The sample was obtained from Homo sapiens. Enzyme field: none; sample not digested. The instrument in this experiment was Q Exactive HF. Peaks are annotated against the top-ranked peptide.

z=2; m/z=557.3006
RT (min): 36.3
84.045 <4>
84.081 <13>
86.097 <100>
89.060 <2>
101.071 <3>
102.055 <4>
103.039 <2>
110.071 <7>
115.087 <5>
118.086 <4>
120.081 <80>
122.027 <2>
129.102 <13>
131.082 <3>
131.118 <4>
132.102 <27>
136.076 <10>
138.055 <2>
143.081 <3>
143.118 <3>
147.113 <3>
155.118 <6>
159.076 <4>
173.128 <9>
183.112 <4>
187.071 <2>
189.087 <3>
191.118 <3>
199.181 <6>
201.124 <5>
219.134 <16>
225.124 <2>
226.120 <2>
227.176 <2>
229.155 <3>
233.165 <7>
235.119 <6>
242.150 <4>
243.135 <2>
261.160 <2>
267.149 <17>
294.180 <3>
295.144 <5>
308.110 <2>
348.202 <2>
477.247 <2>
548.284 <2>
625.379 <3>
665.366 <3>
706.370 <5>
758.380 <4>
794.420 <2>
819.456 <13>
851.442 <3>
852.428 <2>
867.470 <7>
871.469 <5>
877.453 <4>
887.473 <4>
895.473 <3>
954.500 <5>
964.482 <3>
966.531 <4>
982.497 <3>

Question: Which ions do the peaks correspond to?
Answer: 132.102: y(1) | 219.134: y(2) | 706.370: y(6) | 819.456: y(7) | 966.531: y(8) | 295.144: b(2) | 794.420: b(6) | 895.473: b(7) | 982.497: b(8) | 201.124: y(2)-H2O | 877.453: b(7)-H2O | 964.482: b(8)-H2O | 267.149: a(2) | 867.470: a(7) | 954.500: a(8) | 189.087: internal TS | 233.165: internal FI-CO | 261.160: internal FI | 84.045: imm(E-H2O) | 86.097: imm(L/I) | 102.055: imm(E) | 120.081: imm(F)

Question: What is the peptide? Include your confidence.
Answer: FFIRETTSL 0.99

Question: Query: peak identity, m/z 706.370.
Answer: m/z 706.370 is y(6): the last 6 residues (RETTSL), charge 1+.

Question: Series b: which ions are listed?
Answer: b2, b6, b7 and b8.

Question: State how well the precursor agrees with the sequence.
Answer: Calculated m/z 557.3006 implies an error of 0.0 ppm.

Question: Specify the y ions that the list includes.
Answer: y1, y2, y6, y7 and y8.